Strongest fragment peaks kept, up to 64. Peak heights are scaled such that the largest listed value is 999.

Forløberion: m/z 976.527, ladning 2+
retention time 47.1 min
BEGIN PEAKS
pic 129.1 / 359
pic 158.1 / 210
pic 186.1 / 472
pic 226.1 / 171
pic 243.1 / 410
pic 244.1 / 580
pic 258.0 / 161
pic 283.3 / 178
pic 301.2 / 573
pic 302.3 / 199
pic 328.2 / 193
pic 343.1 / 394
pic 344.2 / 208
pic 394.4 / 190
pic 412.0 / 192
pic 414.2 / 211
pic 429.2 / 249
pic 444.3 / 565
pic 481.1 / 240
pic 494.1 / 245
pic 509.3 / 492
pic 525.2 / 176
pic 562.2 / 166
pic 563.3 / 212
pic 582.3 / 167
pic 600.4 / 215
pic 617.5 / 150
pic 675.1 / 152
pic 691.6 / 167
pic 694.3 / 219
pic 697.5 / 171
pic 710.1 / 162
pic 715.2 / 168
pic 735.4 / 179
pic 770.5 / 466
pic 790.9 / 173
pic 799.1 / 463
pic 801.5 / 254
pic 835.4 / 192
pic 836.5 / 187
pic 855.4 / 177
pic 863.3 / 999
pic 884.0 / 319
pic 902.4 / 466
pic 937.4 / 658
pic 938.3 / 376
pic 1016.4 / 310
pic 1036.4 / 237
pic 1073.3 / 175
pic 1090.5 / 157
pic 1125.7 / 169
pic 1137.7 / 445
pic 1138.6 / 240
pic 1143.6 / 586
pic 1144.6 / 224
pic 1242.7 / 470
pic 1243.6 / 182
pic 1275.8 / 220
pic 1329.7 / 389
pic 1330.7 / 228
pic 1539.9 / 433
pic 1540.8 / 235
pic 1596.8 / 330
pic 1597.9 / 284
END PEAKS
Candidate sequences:
1. NAGLGPLSVQITDQEGKPK [firm]
Mods: none
Chemical formula: C84H142N24O29
Calculated monoisotopic mass: 1951.0375 Da
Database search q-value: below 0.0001
Precursor neutral mass: 1951.039 Da
Residues the ladder does not order: N1-A2, P6-L7, D13-E15, G16-K17, P18-K19
Fragment ions:
BEGIN PEAKS
pic 129.1 / 359 "y1-H2O+"
pic 158.1 / 210 "a2+"
pic 186.1 / 472 "b2+"
pic 226.1 / 171 "b3-NH3+ or y2-H2O+"
pic 243.1 / 410 "b3+"
pic 244.1 / 580 "y2+"
pic 258.0 / 161 "?"
pic 283.3 / 178 "?"
pic 301.2 / 573 "?"
pic 302.3 / 199 "?"
pic 328.2 / 193 "a4+"
pic 343.1 / 394 "?"
pic 344.2 / 208 "?"
pic 394.4 / 190 "?"
pic 412.0 / 192 "?"
pic 414.2 / 211 "?"
pic 429.2 / 249 "y4+"
pic 444.3 / 565 "?"
pic 481.1 / 240 "?"
pic 494.1 / 245 "?"
pic 509.3 / 492 "?"
pic 525.2 / 176 "?"
pic 562.2 / 166 "?"
pic 563.3 / 212 "y10-H2O++"
pic 582.3 / 167 "?"
pic 600.4 / 215 "?"
pic 617.5 / 150 "?"
pic 675.1 / 152 "?"
pic 691.6 / 167 "?"
pic 694.3 / 219 "?"
pic 697.5 / 171 "?"
pic 710.1 / 162 "?"
pic 715.2 / 168 "?"
pic 735.4 / 179 "?"
pic 770.5 / 466 "y14++"
pic 790.9 / 173 "?"
pic 799.1 / 463 "y15++"
pic 801.5 / 254 "y7+"
pic 835.4 / 192 "?"
pic 836.5 / 187 "?"
pic 855.4 / 177 "y16++ or b17++"
pic 863.3 / 999 "?"
pic 884.0 / 319 "y17++"
pic 902.4 / 466 "y8+"
pic 937.4 / 658 "b10+"
pic 938.3 / 376 "b10+ iso1"
pic 1016.4 / 310 "?"
pic 1036.4 / 237 "?"
pic 1073.3 / 175 "?"
pic 1090.5 / 157 "?"
pic 1125.7 / 169 "y10-H2O+"
pic 1137.7 / 445 "?"
pic 1138.6 / 240 "?"
pic 1143.6 / 586 "y10+"
pic 1144.6 / 224 "y10+ iso1"
pic 1242.7 / 470 "y11+"
pic 1243.6 / 182 "y11+ iso1"
pic 1275.8 / 220 "?"
pic 1329.7 / 389 "y12+"
pic 1330.7 / 228 "y12+ iso1"
pic 1539.9 / 433 "y14+"
pic 1540.8 / 235 "y14+ iso1"
pic 1596.8 / 330 "y15+"
pic 1597.9 / 284 "y15+ iso1"
END PEAKS

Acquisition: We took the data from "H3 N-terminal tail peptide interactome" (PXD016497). Sample origin: Xenopus laevis. Experimental condition: material: egg extract; extract: biotinylated H3.3 N-terminal tail peptide pull-down, streptavidin beads. Protease used: trypsin. Mass spectrometer Orbitrap Fusion, fragmentation HCD. Fragments were measured at unit resolution, so match them within 0.5 m/z.